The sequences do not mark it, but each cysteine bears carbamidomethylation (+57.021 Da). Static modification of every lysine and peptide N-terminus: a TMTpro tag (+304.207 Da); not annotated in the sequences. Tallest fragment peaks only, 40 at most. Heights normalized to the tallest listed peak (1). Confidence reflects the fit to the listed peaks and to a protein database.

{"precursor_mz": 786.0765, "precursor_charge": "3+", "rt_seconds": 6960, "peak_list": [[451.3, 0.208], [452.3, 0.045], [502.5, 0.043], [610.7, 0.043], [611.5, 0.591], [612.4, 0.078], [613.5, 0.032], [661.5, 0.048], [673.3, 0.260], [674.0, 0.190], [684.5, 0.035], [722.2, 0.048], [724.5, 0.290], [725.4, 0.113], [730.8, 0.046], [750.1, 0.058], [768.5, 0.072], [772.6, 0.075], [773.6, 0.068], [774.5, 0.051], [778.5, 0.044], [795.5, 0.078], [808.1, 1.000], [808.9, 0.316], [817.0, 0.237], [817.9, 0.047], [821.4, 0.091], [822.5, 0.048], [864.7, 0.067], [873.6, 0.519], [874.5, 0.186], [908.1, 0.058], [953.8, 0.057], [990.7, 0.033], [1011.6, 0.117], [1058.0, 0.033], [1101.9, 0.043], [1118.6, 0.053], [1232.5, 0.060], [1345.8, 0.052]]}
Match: EVQCPEANIDTALCK
Estimated probability: 0.99
Molecular formula: C87[13C]14H168N22[15N]4O33S2; Monoisotopic mass: 2355.2060 Da; Matched intensity: 75%; Cleavages seen: 9 of 14; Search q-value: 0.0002; Protein: Protein AHNAK2 (AHNAK2, Q8IVF2); Residues: 5412-5426; Species: Homo sapiens; Observed mass: 2355.208 Da; Residues whose order the peaks leave open: E1-Q3, P5-A7, D10-T11
Peaks accounted for: 451.3 -> y1 +K | 611.5 -> y2 +C | 724.5 -> y3 +L | 795.5 -> y4 +A | 1011.6 -> y6 +DT | 768.5 -> y11++ | 661.5 -> b3 +EVQ | 821.4 -> b4 +C | 1118.6 -> b7 +PEA | 1232.5 -> b8 +N | 1345.8 -> b9 +I | 673.3 -> b9++ | 817.0 -> b12++ +DTA | 873.6 -> b13++ +L | 778.5 -> y4-NH3 | 772.6 -> b11-H2O++ | 808.1 -> b12-H2O++ | 864.7 -> b13-H2O++ | 452.3 -> y1 iso1 | 612.4 -> y2 iso1 | 725.4 -> y3 iso1 | 822.5 -> b4 iso1

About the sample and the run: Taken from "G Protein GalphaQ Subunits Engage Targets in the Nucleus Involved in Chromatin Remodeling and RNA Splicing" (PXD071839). The sample material stems from Homo sapiens. Conditions of this sample: strain: HEK293A; material: cells; extract: streptavidin pulldown of biotinylated proteins; multiplexed conditions: Galphaq(Q209L)-TurboID, Galphaq(wild type)-TurboID, TurboID-CaaX control. Protease used: trypsin. Data were collected with CID fragmentation on Orbitrap Fusion. Fragments were measured at unit resolution, so match them within 0.5 m/z.